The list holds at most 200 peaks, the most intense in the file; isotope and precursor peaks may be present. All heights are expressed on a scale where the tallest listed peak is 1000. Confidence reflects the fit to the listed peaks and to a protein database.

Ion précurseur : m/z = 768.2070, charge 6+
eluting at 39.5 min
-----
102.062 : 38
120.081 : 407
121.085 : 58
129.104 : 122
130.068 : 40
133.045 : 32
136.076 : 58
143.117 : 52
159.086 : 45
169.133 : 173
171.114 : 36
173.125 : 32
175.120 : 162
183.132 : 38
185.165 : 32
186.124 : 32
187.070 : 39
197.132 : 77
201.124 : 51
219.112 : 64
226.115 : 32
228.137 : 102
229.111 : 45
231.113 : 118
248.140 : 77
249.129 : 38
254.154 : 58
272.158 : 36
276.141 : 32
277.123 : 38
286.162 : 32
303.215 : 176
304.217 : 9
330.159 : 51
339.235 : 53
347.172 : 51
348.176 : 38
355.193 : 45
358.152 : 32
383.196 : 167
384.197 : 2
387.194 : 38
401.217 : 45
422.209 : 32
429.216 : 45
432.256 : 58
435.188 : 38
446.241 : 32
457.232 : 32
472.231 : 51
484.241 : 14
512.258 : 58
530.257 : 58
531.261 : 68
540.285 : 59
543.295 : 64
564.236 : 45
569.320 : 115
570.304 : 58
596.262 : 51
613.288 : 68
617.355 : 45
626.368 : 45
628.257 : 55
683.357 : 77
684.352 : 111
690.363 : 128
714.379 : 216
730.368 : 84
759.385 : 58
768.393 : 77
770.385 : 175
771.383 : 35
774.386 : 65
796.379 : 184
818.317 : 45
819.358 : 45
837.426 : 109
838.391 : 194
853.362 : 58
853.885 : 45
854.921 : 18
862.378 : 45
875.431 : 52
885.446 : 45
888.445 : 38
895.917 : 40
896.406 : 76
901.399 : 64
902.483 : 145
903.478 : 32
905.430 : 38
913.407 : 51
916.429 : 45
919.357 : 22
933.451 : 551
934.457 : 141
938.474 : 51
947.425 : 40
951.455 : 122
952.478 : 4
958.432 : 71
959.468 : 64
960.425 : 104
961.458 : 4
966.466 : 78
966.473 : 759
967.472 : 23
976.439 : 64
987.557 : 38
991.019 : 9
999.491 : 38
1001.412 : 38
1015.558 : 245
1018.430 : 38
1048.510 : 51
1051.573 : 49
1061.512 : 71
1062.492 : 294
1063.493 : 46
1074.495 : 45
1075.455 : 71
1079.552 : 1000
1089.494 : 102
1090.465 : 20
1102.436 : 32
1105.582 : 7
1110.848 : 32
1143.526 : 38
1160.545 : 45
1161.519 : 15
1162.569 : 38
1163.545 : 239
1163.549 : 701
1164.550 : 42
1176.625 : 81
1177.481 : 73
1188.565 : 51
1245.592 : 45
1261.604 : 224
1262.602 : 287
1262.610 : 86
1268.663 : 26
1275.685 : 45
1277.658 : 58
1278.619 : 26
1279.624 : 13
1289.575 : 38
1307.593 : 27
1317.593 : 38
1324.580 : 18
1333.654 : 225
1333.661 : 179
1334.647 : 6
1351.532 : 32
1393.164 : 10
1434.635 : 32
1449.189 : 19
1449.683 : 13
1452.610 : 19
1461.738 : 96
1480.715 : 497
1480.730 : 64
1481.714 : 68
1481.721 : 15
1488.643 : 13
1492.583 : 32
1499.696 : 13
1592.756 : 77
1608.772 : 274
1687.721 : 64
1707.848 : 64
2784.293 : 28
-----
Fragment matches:
120.08,imm F
121.09,imm F M+1
136.08,imm Y
143.12,int(IG-CO)
171.11,int(IG)
175.12,y1
186.12,int(KG)
187.07,int(GE)
201.12,int(TV)
219.11,int(FA)
272.16,int(TGL)
303.22,y2
304.22,y2 M+1
339.24,b3
347.17,int(QFA)
432.26,y3
435.19,int(GEFT)
446.24,int(VQFA)
530.26,int(PVGEF)
540.29,b9^2
543.30,b5
569.32,y4
626.37,b6-CH4SO
683.36,y5
690.36,b6
770.39,y6
771.38,y6 M+1
796.38,y13-NH3^2
837.43,b7
916.43,y7-NH3
933.45,y7
934.46,y7 M+1
938.47,a8
966.47,b26^3
966.47,b8
967.47,b8 M+1
999.49,b27^3
1015.56,b9-CH4SO
1048.51,y27^3
1062.49,y8
1063.49,y8 M+1
1079.55,b9
1143.53,y30^3
1163.55,y9
1164.55,y9 M+1
1176.63,b10
1245.59,y10-NH3
1262.60,y10
1275.69,b11
1333.65,y11
1334.65,y11 M+1
1449.19,b26^2
1449.68,b26^2 M+1
1461.74,b13
1480.72,y12
1481.71,y12 M+1
1481.72,y12 M+1
1608.77,y13
1707.85,y14
2784.29,b25
Best hit: KPIGM(ox)FFELPVGEFTVNNKGC(cam)EDTGLVQFAVTEYSNHEKR
Est. probability: 99%
Formula: C205H311N53O64S2
Theoretical neutral mass: 4603.2152 Da
Error: -3.7 ppm
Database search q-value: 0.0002
Source protein: Dimeric phloem specific lectin PP2 (E5676_scaffold302G00020, A0A5D3CK31)
Position in protein: 168-207

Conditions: Biological source: Cucumis melo var. momordica. Sample conditions: material: phloem sap extracellular vesicles. Digested with trypsin. Tandem mass spectra were obtained on TripleTOF 5600.